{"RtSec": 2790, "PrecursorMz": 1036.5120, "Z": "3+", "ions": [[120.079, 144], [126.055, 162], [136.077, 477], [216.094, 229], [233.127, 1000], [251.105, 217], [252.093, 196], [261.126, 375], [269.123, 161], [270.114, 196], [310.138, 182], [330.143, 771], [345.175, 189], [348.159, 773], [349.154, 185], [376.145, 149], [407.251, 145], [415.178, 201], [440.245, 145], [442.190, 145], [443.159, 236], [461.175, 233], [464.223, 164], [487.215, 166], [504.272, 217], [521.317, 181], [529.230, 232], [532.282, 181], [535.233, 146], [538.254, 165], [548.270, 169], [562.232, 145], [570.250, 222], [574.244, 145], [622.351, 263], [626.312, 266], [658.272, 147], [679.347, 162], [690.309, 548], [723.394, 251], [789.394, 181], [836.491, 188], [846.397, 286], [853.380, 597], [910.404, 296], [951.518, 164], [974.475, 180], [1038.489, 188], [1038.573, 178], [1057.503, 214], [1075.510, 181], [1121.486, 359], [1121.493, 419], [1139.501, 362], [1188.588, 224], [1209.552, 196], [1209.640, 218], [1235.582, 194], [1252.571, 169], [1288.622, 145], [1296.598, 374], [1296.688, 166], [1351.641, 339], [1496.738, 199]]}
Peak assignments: 521.317 y4, 622.351 y5, 723.394 y6, 836.491 y7, 951.518 y8, 1496.738 y14, 690.309 b6, 853.380 b7, 910.404 b8, 1139.501 b10, 570.250 b10 2+, 1252.571 b11, 1351.641 b12, 504.272 y4-NH3, 440.245 b4-CH4SO, 487.215 b4-NH3, 626.312 b6-CH4SO, 846.397 b8-CH4SO, 1121.493 b10-H2O, 1188.588 b11-CH4SO, 1235.582 b11-NH3, 345.175 SISG internal, 415.178 DLGE internal, 548.270 PYSIS internal, 120.079 imm F, 136.077 imm Y
Sequence: KM(ox)DLGEYGQTIVPYSISGNSDLTTNFLK - 0.90
Formula: C137H215N33O47S
Monoisotopic mass: 3106.5169 Da
Precursor mass error: -0.9 ppm
Matched intensity: 42%
Backbone bonds with an ion: 12 of 27
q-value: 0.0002
Neutral mass: 3106.514 Da
Order not fixed by the main ion series: K1-E6, Q9-T10, P13-Y14, S15-S20, N25-K28

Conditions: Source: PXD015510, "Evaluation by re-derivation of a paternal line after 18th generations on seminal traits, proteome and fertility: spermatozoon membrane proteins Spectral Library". The sample is from Oryctolagus cuniculus cuniculus. Sample conditions: strain: paternal line R; material: spermatozoa. Peptides were produced with trypsin as the protease. Spectra were acquired on TripleTOF 5600.